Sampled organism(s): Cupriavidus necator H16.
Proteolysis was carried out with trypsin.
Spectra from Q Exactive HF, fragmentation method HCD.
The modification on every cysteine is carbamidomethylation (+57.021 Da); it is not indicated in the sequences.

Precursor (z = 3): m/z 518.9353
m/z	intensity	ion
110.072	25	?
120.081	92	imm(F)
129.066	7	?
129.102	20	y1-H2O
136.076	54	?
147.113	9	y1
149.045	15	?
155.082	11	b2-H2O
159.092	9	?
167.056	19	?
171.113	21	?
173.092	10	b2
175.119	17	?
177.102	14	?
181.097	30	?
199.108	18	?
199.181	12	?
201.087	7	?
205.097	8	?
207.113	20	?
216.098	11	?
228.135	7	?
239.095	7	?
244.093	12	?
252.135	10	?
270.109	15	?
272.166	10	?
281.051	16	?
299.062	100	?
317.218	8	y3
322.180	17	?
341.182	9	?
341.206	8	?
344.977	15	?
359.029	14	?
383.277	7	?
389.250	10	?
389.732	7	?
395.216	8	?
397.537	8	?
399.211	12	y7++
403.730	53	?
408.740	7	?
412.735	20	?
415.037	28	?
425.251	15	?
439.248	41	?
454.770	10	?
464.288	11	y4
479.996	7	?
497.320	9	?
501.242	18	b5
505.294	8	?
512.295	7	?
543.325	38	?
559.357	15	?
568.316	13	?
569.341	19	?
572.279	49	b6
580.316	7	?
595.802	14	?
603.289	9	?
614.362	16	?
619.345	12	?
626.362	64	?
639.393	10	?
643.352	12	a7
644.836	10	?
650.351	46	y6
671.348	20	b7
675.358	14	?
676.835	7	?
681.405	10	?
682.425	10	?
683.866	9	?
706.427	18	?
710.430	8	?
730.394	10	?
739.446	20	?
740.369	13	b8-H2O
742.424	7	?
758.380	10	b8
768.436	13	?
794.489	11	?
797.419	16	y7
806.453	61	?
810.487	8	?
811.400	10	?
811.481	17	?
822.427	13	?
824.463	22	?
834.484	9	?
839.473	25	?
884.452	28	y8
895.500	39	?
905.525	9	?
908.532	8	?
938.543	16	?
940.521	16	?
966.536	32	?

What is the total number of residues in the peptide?
It has 15 residues.

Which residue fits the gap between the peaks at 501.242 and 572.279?
Difference 71.037, in line with alanine (A) (residue mass 71.037).

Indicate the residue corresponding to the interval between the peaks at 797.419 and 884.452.
Spacing 87.033 -> serine (S), residue mass 87.032.

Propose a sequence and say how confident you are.
  ATRGN(+0.98)AVSFGEFGLK: almost certain

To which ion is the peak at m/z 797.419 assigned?
What appears at m/z 797.419 is y7, namely the last 7 residues (FGEFGLK), charge 1+.